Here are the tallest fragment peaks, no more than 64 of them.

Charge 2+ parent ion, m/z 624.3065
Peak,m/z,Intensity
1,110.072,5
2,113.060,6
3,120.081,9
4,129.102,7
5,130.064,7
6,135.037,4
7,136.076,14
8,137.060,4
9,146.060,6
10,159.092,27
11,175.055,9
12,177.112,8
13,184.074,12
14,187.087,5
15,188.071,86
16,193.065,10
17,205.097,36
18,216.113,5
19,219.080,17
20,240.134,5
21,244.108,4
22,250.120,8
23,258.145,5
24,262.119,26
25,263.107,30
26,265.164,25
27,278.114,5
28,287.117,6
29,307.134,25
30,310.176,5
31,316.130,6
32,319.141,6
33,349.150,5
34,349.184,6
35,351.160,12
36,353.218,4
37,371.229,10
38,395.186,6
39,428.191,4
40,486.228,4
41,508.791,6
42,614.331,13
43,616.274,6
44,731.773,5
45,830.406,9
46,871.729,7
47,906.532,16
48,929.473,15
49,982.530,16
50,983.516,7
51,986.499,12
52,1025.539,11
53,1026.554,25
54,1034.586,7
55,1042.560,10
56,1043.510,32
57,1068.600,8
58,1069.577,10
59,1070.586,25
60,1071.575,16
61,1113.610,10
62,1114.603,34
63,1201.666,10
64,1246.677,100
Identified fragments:
205.097  y1+ +W
262.119  y2+ +G
319.141  y3+ +G
258.145  b2+ +KE
371.229  b3+ +I
614.331  b5+ +GW
830.406  b7+ +TD
929.473  b8+ +V
986.499  b9+ +G
1043.510  b10+ +G
187.087  y1-H2O+
244.108  y2-H2O+
616.274  y6-H2O+
240.134  b2-H2O+
353.218  b3-H2O+
349.184  b6-H2O++
159.092  Imm-W
Plausible peptides:
1. KEIGWTDVGGW	near certain, 99%
Modifications: none; Monoisotopic mass: 1246.5982 Da; Precursor mass error: +0.2 ppm; Backbone bonds with an ion: 7 of 10; From protein: ATP-dependent 6-phosphofructokinase, platelet type (PFKP, Q01813); Protein's organism: Homo sapiens; Neutral mass: 1246.598 Da; Residues the ladder does not order: K1-E2, G4-W5, T6-D7

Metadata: Sample from Homo sapiens. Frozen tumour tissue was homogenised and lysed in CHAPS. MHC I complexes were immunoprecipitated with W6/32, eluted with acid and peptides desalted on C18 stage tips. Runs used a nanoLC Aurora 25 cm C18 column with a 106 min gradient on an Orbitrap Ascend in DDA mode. Sample conditions: material: primary tumor tissue (sigmoid colon); clinical group: colon adenocarcinoma; extract: HLA class I peptides (W6/32 immunoprecipitation). The samples were not digested with a protease. Acquisition was done on Orbitrap Ascend.